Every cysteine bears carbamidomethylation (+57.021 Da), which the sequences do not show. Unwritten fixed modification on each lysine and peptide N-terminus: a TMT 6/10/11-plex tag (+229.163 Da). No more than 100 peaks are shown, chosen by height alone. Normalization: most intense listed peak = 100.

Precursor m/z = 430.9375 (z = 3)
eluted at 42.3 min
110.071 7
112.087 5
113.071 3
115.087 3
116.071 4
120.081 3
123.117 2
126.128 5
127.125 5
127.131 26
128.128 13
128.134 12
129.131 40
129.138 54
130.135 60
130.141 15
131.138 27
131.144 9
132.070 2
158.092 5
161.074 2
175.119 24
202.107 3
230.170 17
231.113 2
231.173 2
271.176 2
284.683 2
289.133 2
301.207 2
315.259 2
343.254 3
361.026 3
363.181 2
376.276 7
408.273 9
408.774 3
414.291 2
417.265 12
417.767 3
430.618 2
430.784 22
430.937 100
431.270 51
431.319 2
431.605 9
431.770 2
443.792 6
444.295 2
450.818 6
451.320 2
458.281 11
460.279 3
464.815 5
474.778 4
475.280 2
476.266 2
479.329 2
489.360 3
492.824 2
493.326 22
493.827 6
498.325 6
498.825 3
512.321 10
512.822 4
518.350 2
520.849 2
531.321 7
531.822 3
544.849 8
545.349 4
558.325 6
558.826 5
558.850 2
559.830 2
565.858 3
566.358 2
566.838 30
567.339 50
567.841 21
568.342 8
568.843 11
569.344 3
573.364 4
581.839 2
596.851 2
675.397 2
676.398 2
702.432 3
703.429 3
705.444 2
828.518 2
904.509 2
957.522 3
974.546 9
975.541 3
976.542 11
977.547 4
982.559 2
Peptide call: LDKLGMR - firm
Elemental formula: C51[13C]8H105N13[15N]2O14S
Calculated mass: 1289.7895 Da
Bond coverage: 6 of 6
Neutral mass: 1289.791 Da
Residues the ladder does not order: none
Peak identities: 112.087 is immonium R-NH3, 126.128 is reporter ion, 127.125 is reporter ion, 127.131 is reporter ion, 128.128 is reporter ion, 128.134 is reporter ion, 129.131 is reporter ion, 129.138 is reporter ion, 130.135 is reporter ion, 130.141 is reporter ion, 131.138 is reporter ion, 131.144 is reporter ion, 158.092 is y1-NH3, 175.119 is y1, 230.170 is intact tag, 231.173 is intact tag M+1, 289.133 is y2-NH3, 315.259 is a1, 343.254 is b1, 363.181 is y3, 408.273 is b3(2+), 408.774 is b3(2+) M+1, 417.265 is y5(2+), 417.767 is y5(2+) M+1, 430.937 is precursor(3+), 431.270 is precursor(3+) M+1, 431.605 is precursor(3+) M+2, 458.281 is b2, 464.815 is b4(2+), 474.778 is y6(2+), 475.280 is y6(2+) M+1, 476.266 is y4, 493.326 is b5(2+), 493.827 is b5(2+) M+1, 558.850 is b6(2+)

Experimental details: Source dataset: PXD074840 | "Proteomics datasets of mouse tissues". Sample: Mus musculus. Experimental condition: strain: C57BL/6N; sex: male and female mixed in TMT set. The protease used was trypsin. Which instrument and fragmentation? Orbitrap Exploris 240 and HCD.